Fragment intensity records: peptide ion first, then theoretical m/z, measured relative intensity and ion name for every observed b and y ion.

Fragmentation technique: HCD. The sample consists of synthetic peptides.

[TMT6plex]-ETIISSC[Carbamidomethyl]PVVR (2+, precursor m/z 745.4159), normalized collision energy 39
175.12 -- 100 [y1]
274.19 -- 12 [y2]
359.21 -- 74 [b1]
373.26 -- 1 [y3]
460.26 -- 59 [b2]
470.31 -- 24 [y4]
573.34 -- 47 [b3]
630.34 -- 5 [y5]
686.43 -- 30 [b4]
717.37 -- 7 [y6]
773.46 -- 14 [b5]
804.40 -- 18 [y7]
860.49 -- 9 [b6]
917.49 -- 17 [y8]
1020.52 -- 14 [b7]
1030.57 -- 8 [y9]
1131.62 -- 15 [y10]
1216.64 -- 3 [b9]
1315.71 -- 4 [b10]

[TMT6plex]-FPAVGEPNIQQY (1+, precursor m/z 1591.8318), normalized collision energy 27
377.24 -- 16 [b1]
438.20 -- 2 [y3]
474.29 -- 2 [b2]
545.33 -- 11 [b3]
551.28 -- 1 [y4]
644.40 -- 37 [b4]
665.33 -- 2 [y5]
701.42 -- 9 [b5]
762.38 -- 42 [y6]
830.46 -- 100 [b6]
891.42 -- 1 [y7]
927.51 -- 3 [b7]
948.44 -- 5 [y8]
1041.56 -- 21 [b8]
1047.51 -- 5 [y9]
1118.55 -- 1 [y10]
1154.64 -- 45 [b9]
1215.60 -- 87 [y11]
1282.70 -- 33 [b10]
1410.76 -- 38 [b11]

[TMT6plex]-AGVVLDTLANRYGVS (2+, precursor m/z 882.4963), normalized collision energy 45
205.12 -- 3 [y2]
301.21 -- 53 [b1]
358.23 -- 100 [b2]
457.30 -- 96 [b3]
556.37 -- 63 [b4]
581.30 -- 6 [y5]
669.45 -- 17 [b5]
695.35 -- 3 [y6]
732.40 -- 1 [y14^2]
766.38 -- 3 [y7]
784.48 -- 45 [b6]
879.47 -- 4 [y8]
885.52 -- 16 [b7]
980.52 -- 21 [y9]
998.61 -- 3 [b8]
1069.65 -- 2 [b9]
1095.54 -- 2 [y10]
1183.69 -- 1 [b10]
1208.63 -- 2 [y11]
1307.70 -- 2 [y12]

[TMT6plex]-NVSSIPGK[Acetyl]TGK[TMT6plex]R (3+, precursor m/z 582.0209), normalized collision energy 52
175.12 -- 39 [y1]
295.20 -- 2 [y3^2]
344.21 -- 100 [b1]
345.73 -- 1 [y4^2]
443.28 -- 40 [b2]
507.82 -- 8 [y7^2]
530.31 -- 43 [b3]
617.35 -- 34 [b4]
690.45 -- 3 [y4]
730.43 -- 5 [b5]
917.57 -- 3 [y6]
1014.63 -- 15 [y7]
1214.74 -- 1 [y9]
1301.77 -- 2 [y10]

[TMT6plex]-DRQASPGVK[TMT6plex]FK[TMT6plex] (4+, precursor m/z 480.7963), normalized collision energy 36
251.15 -- 22 [b2^2]
315.18 -- 8 [b3^2]
345.20 -- 13 [b1]
350.70 -- 5 [b4^2]
376.28 -- 21 [y1]
378.59 -- 13 [y6^3]
394.22 -- 15 [b5^2]
440.80 -- 13 [y3^2]
466.61 -- 4 [b9^3]
471.25 -- 5 [b7^2]
490.34 -- 9 [y4^2]
501.30 -- 11 [b2]
515.64 -- 3 [b10^3]
518.85 -- 28 [y5^2]
520.79 -- 6 [b8^2]
523.34 -- 21 [y2]
526.00 -- 16 [y10^3]
567.38 -- 100 [y6^2]
610.89 -- 22 [y7^2]
646.41 -- 11 [y8^2]
699.42 -- 2 [b9^2]
710.44 -- 8 [y9^2]
787.43 -- 3 [b5]
880.60 -- 2 [y3]

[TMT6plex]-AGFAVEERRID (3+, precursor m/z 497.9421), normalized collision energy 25
120.08 -- 2 [Imm-F]
134.04 -- 6 [y1]
247.13 -- 3 [y2]
280.17 -- 45 [y4^2]
344.69 -- 100 [y5^2]
358.23 -- 3 [b2]
403.23 -- 3 [y3]
505.30 -- 18 [b3]
576.33 -- 40 [b4]
596.31 -- 4 [y10^2]
675.40 -- 13 [b5]
804.45 -- 31 [b6]
933.49 -- 9 [b7]

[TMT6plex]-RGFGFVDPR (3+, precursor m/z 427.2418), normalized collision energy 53
175.12 -- 100 [y1]
193.64 -- 6 [b1^2]
222.15 -- 4 [b2^2]
272.17 -- 61 [y2]
295.68 -- 2 [b3^2]
324.19 -- 5 [b4^2]
386.27 -- 3 [b1]
443.29 -- 2 [b2]
590.36 -- 4 [b3]
647.38 -- 4 [b4]

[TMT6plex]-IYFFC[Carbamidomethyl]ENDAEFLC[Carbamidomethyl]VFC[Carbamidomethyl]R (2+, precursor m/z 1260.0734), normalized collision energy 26
175.12 -- 16 [y1]
335.15 -- 10 [y2]
343.25 -- 87 [b1]
482.22 -- 22 [y3]
506.32 -- 65 [b2]
581.29 -- 16 [y4]
653.39 -- 61 [b3]
741.32 -- 30 [y5]
800.45 -- 41 [b4]
854.40 -- 16 [y6]
960.49 -- 21 [b5]
1001.47 -- 40 [y7]
1088.95 -- 3 [y16^2]
1089.53 -- 26 [b6]
1130.51 -- 14 [y8]
1201.55 -- 100 [y9]
1316.58 -- 12 [y10]
1318.60 -- 83 [b8]
1389.63 -- 14 [b9]
1430.62 -- 28 [y11]
1518.68 -- 28 [b10]
1559.66 -- 16 [y12]
1665.75 -- 13 [b11]
1719.69 -- 26 [y13]
1778.83 -- 14 [b12]
1866.76 -- 29 [y14]
1938.86 -- 6 [b13]